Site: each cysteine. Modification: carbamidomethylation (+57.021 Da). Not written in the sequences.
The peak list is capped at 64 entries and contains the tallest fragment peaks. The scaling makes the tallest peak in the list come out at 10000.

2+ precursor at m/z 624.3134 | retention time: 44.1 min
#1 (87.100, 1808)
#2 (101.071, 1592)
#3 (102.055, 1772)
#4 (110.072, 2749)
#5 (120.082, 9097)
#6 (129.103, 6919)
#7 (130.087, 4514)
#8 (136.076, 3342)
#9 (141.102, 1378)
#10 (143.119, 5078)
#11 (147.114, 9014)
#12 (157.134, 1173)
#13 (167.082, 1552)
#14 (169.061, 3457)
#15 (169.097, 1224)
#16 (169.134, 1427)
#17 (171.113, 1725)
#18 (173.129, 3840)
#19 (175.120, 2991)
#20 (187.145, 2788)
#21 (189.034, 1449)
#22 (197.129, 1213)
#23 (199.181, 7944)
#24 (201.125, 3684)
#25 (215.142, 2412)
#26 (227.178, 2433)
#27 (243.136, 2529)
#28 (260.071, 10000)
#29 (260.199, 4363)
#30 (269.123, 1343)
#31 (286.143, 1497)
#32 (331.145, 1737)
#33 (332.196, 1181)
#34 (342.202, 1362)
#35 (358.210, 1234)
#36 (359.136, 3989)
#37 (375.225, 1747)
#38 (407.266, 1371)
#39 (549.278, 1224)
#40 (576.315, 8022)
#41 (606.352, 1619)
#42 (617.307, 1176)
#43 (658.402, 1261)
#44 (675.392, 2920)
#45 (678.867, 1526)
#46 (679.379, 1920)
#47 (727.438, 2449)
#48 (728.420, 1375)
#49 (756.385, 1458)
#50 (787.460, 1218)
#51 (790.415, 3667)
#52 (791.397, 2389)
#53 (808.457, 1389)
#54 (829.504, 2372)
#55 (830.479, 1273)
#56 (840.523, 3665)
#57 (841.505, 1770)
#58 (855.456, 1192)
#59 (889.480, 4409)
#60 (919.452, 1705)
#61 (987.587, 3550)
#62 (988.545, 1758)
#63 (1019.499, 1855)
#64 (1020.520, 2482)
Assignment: [Formyl]-CAVVDVPFGGAK - 0.90
PTMs: formylation on the N-terminus
Calculated mass: 1246.6016 Da
Mass error: +8.5 ppm
Matched intensity: 41%
Order taken from the database: P7-F8, G9-A11
Fragment matches: imm F 120.082, y1-H2O+ 129.103, y1-NH3+ 130.087, y1+ 147.114, b1+ 189.034, y2-NH3+ 201.125, b2+ 260.071, a3+ 331.145, y4+ 332.196, b3+ 359.136, y6+ 576.315, y7+ 675.392, y8+ 790.415, y9+ 889.480, y10+ 988.545

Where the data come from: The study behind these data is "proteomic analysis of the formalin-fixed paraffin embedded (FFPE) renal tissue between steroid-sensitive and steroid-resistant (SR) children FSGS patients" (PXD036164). The biological source of the sample is Homo sapiens. Digestion protease: trypsin. Precursors were fragmented using HCD; instrument: Q Exactive HF.